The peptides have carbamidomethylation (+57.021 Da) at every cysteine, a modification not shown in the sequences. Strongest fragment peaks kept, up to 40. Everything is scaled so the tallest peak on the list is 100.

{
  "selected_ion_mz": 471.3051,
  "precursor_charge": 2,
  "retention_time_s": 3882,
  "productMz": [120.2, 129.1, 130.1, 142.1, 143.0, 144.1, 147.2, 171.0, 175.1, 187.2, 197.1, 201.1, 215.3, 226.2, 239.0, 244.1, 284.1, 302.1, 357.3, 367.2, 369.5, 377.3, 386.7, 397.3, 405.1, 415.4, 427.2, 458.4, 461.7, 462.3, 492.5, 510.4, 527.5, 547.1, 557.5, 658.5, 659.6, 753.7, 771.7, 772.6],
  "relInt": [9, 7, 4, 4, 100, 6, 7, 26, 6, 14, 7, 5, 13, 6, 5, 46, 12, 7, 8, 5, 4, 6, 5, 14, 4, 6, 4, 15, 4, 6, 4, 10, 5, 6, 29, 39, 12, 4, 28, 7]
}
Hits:
#1 GILTVTLPK (confidence 0.99)
Mods: none | Calculated monoisotopic mass: 940.5957 Da | Precursor neutral mass: 940.596 Da
Labelled peaks:
a2	143.0
y2	244.1
y6	658.5
y5	557.5
y7	771.7
b2	171.0
y4	458.4
y6 iso1	659.6
b3	284.1
y3	357.3
y7 iso1	772.6
y1-H2O	129.1
y1	147.2
prec-H2O++	462.3
y2-H2O	226.2
b4-H2O	367.2

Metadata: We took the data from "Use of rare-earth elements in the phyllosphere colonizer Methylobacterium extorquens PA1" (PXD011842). Sample: Methylorubrum extorquens PA1. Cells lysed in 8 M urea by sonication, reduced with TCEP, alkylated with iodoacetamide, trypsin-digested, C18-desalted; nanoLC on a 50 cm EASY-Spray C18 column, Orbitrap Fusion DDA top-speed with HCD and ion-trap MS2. Sample conditions: strain: PA1; material: bacterial cells. The proteins had been digested by trypsin. MS instrument: Orbitrap Fusion | fragmentation: HCD. Low-resolution MS/MS; allow 0.5 m/z on fragment masses.